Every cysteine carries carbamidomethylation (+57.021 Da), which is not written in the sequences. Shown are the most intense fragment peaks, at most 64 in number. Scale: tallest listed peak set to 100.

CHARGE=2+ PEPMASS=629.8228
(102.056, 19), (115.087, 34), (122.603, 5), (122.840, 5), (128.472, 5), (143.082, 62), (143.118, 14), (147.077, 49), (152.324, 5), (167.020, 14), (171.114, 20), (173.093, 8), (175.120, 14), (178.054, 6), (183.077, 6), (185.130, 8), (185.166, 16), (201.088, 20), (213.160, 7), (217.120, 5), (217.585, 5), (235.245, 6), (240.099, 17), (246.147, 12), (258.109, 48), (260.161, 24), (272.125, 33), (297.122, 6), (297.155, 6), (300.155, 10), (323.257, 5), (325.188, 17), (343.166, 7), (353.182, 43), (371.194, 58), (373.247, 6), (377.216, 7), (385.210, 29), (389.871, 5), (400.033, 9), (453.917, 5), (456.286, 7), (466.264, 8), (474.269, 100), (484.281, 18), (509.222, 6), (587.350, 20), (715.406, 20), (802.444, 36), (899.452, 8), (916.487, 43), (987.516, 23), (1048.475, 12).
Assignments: y1 = 175.120, y3 = 377.216, y4 = 474.269, y5 = 587.350, y6 = 715.406, y7 = 802.444, y8 = 916.487, y9 = 987.516, b2 = 143.082, b3 = 272.125, b4 = 343.166, y8-NH3 = 899.452, a2 = 115.087, internal AE-CO = 173.093, internal AE-H2O = 183.077, internal AE = 201.088, internal PTT = 300.155, E immonium = 102.056
Peptide candidates: {"AAEANSQLPTTR": "almost certain"}
PTMs: none; Error: -0.2 ppm; Cleavages seen: 9 of 11; From protein: Peroxidase (AXG93_1054s1620, A0A176WPC6); Position in protein: 154-165; Organism: Marchantia polymorpha; Observed mass: 1257.631 Da; Residues the ladder does not order: none

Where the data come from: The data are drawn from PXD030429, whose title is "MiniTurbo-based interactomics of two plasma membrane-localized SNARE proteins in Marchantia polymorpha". The origin of the sample is Marchantia polymorpha. Proteolytic enzyme: trypsin. MS/MS on Q Exactive, fragmentation by HCD.